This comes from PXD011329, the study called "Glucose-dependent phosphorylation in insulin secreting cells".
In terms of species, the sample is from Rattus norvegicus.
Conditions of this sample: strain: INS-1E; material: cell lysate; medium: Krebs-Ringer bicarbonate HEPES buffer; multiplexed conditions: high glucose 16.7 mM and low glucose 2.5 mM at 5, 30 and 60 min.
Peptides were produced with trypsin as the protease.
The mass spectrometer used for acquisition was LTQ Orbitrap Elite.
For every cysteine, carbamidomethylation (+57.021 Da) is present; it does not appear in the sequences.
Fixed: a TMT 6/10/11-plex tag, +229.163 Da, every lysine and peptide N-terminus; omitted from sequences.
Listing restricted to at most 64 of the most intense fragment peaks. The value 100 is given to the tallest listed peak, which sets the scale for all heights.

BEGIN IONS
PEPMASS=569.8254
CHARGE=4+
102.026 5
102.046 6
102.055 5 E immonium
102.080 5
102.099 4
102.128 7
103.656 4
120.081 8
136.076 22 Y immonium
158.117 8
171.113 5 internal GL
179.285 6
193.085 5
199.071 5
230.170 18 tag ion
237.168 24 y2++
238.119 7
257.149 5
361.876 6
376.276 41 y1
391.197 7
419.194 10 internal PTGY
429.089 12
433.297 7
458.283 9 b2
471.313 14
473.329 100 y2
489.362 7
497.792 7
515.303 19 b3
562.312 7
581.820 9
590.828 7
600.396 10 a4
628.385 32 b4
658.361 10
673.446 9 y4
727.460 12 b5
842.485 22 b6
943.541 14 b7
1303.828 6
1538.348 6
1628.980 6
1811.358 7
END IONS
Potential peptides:
1. LDGLVDTPTGYIESLPK: confident, 99%
Theoretical neutral mass: 2275.2717 Da
Error: +0.3 ppm
Explained intensity: 65%
Precursor neutral mass: 2275.272 Da